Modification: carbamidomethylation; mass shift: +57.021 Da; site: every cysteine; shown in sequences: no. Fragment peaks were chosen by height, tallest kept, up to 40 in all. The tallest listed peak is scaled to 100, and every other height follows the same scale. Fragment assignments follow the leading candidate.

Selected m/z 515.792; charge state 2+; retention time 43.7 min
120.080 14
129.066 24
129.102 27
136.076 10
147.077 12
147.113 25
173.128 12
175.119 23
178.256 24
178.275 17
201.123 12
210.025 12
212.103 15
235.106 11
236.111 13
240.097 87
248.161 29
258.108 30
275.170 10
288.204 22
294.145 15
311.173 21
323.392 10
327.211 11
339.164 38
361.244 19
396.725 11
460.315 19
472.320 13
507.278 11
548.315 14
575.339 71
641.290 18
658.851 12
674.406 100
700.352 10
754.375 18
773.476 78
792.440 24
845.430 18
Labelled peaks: 147.113 y1 +K, 248.161 y2 +T, 361.244 y3 +L, 460.315 y4 +V, 575.339 y5 +D, 674.406 y6 +V, 773.476 y7 +V, 258.108 b2 +EQ, 129.102 y1-H2O, 240.097 b2-H2O, 339.164 b3-H2O, 507.278 prec-NH3²⁺
Proposed sequence: EQVVDVLTK
Assignment confidence: confident
PTMs: none
Formula: C45H79N11O16
Monoisotopic mass: 1029.5706 Da
Explained intensity: 56%
Bond coverage: 7 of 8
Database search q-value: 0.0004
Protein: NAD-capped RNA hydrolase NUDT12 (Nudt12, Q9DCN1)
Observed mass: 1029.569 Da
Likely co-fragmented peptide: KSDYFIPFSTGKR, 3+, precursor 515.94. Ions: 175.119 y1, 548.315 y5, 641.290 b5, 754.375 b6, 792.440 y7

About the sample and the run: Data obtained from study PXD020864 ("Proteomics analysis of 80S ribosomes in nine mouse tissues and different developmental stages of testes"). The origin of the sample is Mus musculus. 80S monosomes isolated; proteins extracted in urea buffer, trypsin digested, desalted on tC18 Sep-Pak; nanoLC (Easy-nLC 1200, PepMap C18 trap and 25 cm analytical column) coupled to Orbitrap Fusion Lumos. Recorded for this sample: material: liver; time: adult; extract: 80S ribosome (monosome) proteins. The enzyme used for digestion was trypsin. Spectra from Orbitrap Fusion Lumos, fragmentation method HCD.